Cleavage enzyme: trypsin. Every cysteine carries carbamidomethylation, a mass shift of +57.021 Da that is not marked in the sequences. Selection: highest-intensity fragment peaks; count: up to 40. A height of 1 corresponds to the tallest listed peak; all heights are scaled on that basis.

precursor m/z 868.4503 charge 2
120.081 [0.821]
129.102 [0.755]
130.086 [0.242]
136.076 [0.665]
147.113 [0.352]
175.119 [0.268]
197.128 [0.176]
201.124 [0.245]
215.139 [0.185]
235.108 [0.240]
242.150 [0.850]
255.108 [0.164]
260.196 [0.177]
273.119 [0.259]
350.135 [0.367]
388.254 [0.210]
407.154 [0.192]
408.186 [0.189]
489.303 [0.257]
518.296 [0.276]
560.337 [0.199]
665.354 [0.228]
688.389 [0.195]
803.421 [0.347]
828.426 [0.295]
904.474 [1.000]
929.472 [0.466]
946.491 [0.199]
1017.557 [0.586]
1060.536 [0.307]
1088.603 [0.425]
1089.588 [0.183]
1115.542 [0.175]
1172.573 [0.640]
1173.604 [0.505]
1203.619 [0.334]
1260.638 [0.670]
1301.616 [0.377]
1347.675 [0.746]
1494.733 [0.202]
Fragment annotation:
- 147.113: y1 +K
- 260.196: y2 +L
- 388.254: y4 +GA
- 489.303: y5 +T
- 560.337: y6 +A
- 688.389: y7 +Q
- 803.421: y8 +D
- 904.474: y9 +T
- 1017.557: y10 +L
- 1088.603: y11 +A
- 1203.619: y12 +D
- 1260.638: y13 +G
- 1347.675: y14 +S
- 1494.733: y15 +F
- 242.150: b3 +AGI
- 129.102: y1-H2O
- 130.086: y1-NH3
- 197.128: int. LT-H2O
- 215.139: int. LT
- 235.108: int. FS
- 407.154: int. FSGD
- 120.081: imm F
Peptide candidates: {"AGIFSGDALTDQATGALK": 0.99}
Chemical formula: C75H122N20O27; Calculated monoisotopic mass: 1734.8788 Da; Cleavages seen: 14 of 17; Measured neutral mass: 1734.886 Da